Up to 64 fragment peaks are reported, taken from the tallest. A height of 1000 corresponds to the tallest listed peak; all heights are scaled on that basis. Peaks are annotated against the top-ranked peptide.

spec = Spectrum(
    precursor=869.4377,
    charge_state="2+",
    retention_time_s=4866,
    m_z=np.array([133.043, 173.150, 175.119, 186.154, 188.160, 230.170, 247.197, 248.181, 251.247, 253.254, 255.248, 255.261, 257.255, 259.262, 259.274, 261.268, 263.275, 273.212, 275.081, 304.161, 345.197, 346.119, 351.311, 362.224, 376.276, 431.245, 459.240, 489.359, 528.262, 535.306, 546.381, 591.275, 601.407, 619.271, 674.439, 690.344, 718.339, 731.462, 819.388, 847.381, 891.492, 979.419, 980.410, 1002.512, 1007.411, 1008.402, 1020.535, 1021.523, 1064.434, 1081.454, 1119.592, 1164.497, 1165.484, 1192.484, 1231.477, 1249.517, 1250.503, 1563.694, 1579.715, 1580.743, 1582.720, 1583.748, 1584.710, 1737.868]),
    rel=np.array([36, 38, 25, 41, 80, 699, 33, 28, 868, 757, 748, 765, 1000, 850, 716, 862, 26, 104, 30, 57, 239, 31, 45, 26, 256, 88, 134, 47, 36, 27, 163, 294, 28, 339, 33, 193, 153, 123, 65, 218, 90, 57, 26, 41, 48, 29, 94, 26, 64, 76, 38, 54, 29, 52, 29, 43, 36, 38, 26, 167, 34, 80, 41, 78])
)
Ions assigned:
376.276 y_1 +K(+229.16)
489.359 y_2 +L
546.381 y_3 +G
674.439 y_4 +Q
731.462 y_5 +G
891.492 y_6 +C(+57.02)
1020.535 y_7 +E
345.197 b_1 +(+229.16)-D
459.240 b_2 +N
619.271 b_3 +C(+57.02)
718.339 b_4 +V
847.381 b_5 +E
1007.411 b_6 +C(+57.02)
1064.434 b_7 +G
1192.484 b_8 +Q
1249.517 b_9 +G
431.245 a_2
591.275 a_3
690.344 a_4
819.388 a_5
979.419 a_6
1164.497 a_8
1737.868 prec
346.119 internal-C(+57.02)GQ
133.043 C(cam) immonium
230.170 cleaved tag
Proposed peptides:
1. (+229.16)-DNC(+57.02)VEC(+57.02)GQGLK(+229.16) 0.99
PTMs: a TMT 6/10/11-plex tag on the N-terminus, carbamidomethylation on C3, carbamidomethylation on C6 and a TMT 6/10/11-plex tag on K11
Molecular formula: C65[13C]8H122N18[15N]2O24S2
Error: +1.0 ppm
Backbone bonds with an ion: 10 of 10
Protein: MRH domain-containing protein (MGAL_10B020092, A0A8B6GV17)
Residues: 411-421
Protein's organism: Mytilus galloprovincialis
Order not shown by the fragments: none

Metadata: Sample: Mytilus galloprovincialis. Protein extraction, acetone precipitation, TCEP reduction, iodoacetamide alkylation, trypsin digestion, TMT10plex labelling, multiplexing and pre-fractionation into 8 fractions; LC-ESI-MS/MS on an LTQ Orbitrap Elite. Conditions of this sample: material: oocytes; multiplexed conditions: seawater control, DMSO 1.5 M, ethylene glycol 1.5 M, each cryoprotectant with flash freezing or monitored slow freezing; fraction: 3. Proteolysis was carried out with trypsin. Mass spectrometer: LTQ Orbitrap Elite.